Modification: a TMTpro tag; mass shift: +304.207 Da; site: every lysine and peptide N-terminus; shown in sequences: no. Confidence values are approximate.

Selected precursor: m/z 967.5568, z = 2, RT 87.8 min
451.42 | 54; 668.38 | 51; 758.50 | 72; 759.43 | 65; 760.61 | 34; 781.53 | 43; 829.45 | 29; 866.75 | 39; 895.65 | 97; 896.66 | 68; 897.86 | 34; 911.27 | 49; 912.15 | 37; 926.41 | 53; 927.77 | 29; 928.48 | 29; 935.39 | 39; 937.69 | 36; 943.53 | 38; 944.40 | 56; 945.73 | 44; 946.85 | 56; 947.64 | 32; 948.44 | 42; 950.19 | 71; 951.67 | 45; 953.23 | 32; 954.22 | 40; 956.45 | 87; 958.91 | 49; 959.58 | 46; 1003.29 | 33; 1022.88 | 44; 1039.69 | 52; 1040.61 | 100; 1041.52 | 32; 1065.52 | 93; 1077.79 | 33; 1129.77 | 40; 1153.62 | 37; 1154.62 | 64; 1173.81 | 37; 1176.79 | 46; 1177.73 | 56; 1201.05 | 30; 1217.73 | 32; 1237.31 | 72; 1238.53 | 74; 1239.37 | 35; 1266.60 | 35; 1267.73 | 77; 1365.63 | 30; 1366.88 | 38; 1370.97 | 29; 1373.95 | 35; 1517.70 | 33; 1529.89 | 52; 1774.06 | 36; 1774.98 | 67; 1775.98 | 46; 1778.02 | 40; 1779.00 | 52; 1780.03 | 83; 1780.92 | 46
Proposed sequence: TYVLNPLAPEFIPR
Chance of being right: 90%
Runners-up: -
Chemical formula: C86[13C]7H145N19[15N]2O23; Theoretical neutral mass: 1933.0998 Da; Bonds covered: 6 of 13; Observed mass: 1933.099 Da; Order taken from the database: T1-Y2, P6-L7, P9-R14
Annotated peaks: y6 (758.50), y7 (829.45), y9 (1039.69), y10 (1153.62), y11 (1266.60), y12 (1365.63), b3 (668.38), b4 (781.53), b5 (895.65), b8 (1176.79), parent-H2O^2 (958.91), b5 iso1 (896.66)

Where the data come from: Organism of origin: Homo sapiens. Sample details: strain: HEK293T; material: cultured cells; extract: AHA-labelled newly synthesized proteins, streptavidin enrichment. The protease used was trypsin. The instrument was Orbitrap Fusion Lumos, and the fragmentation method was CID. Expect fragment mass errors of up to 0.5 m/z.